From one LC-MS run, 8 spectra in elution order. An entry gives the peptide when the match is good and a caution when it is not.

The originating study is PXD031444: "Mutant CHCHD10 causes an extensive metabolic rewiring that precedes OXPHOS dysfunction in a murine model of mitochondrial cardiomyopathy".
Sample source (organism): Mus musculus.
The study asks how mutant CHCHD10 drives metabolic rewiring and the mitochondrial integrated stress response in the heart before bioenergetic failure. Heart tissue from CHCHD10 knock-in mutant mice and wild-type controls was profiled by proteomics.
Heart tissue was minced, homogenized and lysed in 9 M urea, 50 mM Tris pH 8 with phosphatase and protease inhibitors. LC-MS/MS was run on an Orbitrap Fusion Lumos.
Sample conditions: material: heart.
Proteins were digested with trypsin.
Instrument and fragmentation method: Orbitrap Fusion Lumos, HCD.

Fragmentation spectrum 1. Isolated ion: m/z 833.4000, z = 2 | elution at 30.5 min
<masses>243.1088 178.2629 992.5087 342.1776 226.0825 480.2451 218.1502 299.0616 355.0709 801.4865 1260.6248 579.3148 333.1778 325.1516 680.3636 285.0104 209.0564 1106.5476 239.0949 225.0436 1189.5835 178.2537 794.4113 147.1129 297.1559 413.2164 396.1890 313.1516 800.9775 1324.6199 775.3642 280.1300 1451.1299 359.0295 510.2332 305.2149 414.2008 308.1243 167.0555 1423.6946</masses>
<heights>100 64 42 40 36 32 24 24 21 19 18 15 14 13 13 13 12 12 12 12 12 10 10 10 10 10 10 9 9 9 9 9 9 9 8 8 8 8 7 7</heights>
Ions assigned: nothing assigned
Possible identities: no peptide assigned

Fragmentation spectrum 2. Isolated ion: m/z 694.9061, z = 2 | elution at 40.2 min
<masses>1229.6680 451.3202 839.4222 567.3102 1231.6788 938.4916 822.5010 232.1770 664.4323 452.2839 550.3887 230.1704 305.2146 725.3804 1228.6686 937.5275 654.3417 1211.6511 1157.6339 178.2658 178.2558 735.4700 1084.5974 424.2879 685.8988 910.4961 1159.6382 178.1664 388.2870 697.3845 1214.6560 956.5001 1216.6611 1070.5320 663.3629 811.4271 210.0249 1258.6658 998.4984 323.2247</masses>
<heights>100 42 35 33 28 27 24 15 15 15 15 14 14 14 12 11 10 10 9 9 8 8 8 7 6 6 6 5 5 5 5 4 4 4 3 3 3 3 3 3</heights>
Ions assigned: 451.3202 y1, 567.3102 b2, 938.4916 b6, 822.5010 y5, 452.2839 b1, 305.2146 cleaved tag, 937.5275 y6, 654.3417 b3, 735.4700 y4, 424.2879 a1, 685.8988 p-H2O(2+), 910.4961 a6
Possible identities:
1. (tmtpro)-FDSGLNK(tmtpro)	long shot
2. (tmtpro)-FGSENVK(tmtpro)	long shot
Different peptides fit this precursor.

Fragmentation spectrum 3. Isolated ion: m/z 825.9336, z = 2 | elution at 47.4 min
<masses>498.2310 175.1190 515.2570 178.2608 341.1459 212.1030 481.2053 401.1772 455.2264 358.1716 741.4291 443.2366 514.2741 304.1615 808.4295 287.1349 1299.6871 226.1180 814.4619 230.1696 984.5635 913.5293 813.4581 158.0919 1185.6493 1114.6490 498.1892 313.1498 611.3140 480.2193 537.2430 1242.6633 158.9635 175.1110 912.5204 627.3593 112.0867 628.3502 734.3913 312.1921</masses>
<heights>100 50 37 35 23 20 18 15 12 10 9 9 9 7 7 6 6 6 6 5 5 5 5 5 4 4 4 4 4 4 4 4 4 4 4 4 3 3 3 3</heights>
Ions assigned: 175.1190 y1, 443.2366 y4, 514.2741 y5, 813.4581 y8, 158.0919 y1-NH3, 912.5204 y9, 627.3593 y6, 112.0867 imm(R-NH3)
Possible identities:
1. (ac)-AAPAGGGGSAVSVLAPNGR	likely

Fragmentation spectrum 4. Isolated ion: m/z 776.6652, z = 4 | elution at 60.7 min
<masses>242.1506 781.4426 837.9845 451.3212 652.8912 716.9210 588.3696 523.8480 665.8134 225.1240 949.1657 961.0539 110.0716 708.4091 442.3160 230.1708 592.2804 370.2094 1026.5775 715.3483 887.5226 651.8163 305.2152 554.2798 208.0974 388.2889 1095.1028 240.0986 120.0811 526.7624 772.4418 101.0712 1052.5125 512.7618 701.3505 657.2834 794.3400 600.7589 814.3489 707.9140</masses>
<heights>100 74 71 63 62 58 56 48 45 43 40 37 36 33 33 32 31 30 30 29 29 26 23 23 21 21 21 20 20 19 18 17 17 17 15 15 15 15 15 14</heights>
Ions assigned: nothing assigned
Possible identities: no reliable match

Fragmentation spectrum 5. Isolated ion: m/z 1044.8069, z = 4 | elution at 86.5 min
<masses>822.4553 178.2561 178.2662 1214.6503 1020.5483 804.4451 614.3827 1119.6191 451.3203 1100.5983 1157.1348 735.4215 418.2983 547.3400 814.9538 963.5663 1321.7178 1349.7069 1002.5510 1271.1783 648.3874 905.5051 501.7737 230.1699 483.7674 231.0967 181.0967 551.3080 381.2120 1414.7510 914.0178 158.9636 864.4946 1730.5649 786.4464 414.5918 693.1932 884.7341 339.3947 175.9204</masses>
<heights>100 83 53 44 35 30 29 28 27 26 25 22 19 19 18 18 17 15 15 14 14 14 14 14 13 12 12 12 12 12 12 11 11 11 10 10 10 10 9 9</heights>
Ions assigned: nothing assigned
Possible identities: unknown

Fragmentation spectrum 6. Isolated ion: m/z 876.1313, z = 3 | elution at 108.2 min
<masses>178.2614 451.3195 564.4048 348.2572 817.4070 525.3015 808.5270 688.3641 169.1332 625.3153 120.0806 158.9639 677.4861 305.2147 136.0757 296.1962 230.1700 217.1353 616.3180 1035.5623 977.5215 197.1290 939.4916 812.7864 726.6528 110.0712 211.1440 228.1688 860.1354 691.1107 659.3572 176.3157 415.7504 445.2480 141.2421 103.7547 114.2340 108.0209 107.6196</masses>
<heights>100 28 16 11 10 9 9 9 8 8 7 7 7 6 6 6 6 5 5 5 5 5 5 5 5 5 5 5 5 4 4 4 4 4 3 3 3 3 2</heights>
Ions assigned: nothing assigned
Possible identities: unidentified

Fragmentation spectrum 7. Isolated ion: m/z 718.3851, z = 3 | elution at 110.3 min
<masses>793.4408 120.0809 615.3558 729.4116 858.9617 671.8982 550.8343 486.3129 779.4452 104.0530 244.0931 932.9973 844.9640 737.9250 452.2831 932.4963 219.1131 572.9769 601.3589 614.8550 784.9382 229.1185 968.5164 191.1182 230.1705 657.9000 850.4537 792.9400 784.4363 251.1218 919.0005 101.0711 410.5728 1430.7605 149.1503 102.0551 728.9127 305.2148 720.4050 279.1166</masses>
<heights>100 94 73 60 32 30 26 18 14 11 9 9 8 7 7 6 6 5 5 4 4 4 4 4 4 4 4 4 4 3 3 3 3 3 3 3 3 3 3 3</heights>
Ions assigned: nothing assigned
Possible identities: unknown

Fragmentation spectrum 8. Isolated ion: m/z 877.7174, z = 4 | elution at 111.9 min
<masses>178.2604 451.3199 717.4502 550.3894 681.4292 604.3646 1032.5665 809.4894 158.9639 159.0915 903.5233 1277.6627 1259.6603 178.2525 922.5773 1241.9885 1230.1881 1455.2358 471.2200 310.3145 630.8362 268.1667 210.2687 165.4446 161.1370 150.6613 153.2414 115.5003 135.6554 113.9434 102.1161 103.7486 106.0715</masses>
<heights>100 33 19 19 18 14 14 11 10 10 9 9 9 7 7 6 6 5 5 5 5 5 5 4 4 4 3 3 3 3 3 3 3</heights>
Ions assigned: 451.3199 y1, 717.4502 b4, 550.3894 y2, 681.4292 y3, 604.3646 b3, 1032.5665 b6, 809.4894 y4, 159.0915 imm(W), 903.5233 b5, 1277.6627 b9, 1259.6603 b9-H2O, 922.5773 y5, 268.1667 int PVA
Possible identities:
1. (tmtpro)-GLELWETGSPVAFYAGSSEGATALQMVK(tmtpro)	very likely
PTMs: a TMTpro tag on the N-terminus and a TMTpro tag on K28
Mass error: +4.3 ppm
Bond coverage: 10 of 27
Species: Mus musculus
Residues the ladder does not order: G1-E3, T7-S9, P10-A23